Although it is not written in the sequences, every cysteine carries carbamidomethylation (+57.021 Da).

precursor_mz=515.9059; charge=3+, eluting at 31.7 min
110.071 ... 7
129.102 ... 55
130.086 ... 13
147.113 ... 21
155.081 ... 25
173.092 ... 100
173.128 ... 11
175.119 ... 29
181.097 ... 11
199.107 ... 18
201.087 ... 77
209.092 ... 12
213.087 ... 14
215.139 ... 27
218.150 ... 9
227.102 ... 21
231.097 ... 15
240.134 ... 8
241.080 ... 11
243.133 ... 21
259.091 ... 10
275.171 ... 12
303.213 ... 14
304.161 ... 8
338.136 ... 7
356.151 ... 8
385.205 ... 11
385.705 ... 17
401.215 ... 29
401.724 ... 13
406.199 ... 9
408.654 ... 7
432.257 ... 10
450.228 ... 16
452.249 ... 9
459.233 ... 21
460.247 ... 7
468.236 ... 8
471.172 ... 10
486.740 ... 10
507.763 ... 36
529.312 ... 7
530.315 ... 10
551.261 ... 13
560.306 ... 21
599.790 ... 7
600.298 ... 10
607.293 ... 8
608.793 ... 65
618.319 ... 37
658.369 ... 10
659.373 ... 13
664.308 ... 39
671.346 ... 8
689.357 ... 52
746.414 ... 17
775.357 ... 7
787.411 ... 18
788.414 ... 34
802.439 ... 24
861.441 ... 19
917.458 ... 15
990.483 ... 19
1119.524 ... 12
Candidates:
- AEEPEEDKTGGQGAK (high, 99%)
Modified residues: none; Chemical formula: C62H100N18O28; Mass error: +0.3 ppm; Intensity explained: 44%; Backbone bonds with an ion: 11 of 14; Organism: Mus musculus
Fragment matches: 129.102 [y1-H2O]; 130.086 [y1-NH3]; 147.113 [y1]; 173.092 [a2]; 201.087 [b2]; 218.150 [y2]; 275.171 [y3]; 406.199 [y12^3+]; 460.247 [y5]; 471.172 [int. PEED]; 486.740 [y10-H2O^2+]; 551.261 [y11-H2O^2+]; 599.790 [y12-H2O^2+]; 608.793 [y12^2+]; 618.319 [y7]; 664.308 [y13-H2O^2+]; 746.414 [y8]; 861.441 [y9]; 990.483 [y10]; 1119.524 [y11]

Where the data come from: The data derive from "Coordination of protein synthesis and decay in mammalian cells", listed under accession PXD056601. Material from Mus musculus was analysed. Proteins were digested with trypsin. Mass spectrometer: Orbitrap Exploris 480. Fragmentation method: HCD.